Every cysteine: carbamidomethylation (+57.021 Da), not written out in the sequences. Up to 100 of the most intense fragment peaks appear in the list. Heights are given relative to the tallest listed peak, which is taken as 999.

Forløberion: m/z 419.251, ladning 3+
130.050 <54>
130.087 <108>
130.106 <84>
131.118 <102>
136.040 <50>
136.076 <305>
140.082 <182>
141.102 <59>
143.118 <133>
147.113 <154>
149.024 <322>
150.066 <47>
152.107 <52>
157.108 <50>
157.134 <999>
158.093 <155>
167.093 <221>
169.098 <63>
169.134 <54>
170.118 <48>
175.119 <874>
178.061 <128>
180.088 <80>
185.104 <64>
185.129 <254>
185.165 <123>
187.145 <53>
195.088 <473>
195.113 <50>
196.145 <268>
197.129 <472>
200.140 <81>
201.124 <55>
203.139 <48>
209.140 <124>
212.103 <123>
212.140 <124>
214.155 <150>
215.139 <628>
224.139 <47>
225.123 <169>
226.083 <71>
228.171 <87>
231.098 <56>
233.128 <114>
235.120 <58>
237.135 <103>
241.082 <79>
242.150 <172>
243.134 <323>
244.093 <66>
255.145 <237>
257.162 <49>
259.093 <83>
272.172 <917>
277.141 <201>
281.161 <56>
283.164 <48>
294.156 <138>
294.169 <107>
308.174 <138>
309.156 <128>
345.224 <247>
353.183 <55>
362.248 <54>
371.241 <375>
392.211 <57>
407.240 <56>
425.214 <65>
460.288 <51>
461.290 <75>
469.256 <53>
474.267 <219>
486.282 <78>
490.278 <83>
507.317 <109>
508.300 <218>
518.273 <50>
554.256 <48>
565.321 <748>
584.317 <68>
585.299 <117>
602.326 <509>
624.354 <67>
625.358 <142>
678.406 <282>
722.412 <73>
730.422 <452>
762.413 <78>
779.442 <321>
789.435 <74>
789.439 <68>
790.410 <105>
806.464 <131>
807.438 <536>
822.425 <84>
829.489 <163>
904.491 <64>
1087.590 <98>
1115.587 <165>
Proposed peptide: ALELVKQEGLR
Match probability: 0.99
Mods: none | Formula: C55H98N16O17 | Calculated mass: 1254.7296 Da | Share of listed intensity explained: 24% | Cleavages seen: 7 of 10 | Species: Equus caballus | Neutral mass: 1254.731 Da | Order not fixed by the main ion series: A1-L2, E3-L4, G9-L10
Peak annotations:
157.108  y1-H2O
157.134  a2
158.093  y1-NH3
175.119  y1
185.129  b2
345.224  y3
474.267  y4
584.317  y5-H2O
585.299  y5-NH3
602.326  y5
730.422  y6
829.489  y7

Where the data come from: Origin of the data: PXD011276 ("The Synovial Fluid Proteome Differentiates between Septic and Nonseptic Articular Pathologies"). The sample was obtained from Equus caballus. The sample: material: synovial fluid; health: osteochondrosis; extract: ProteoMiner low-abundance protein enrichment, on-bead tryptic digest. Peptides were produced with trypsin as the protease. Instrument for these spectra: Q Exactive.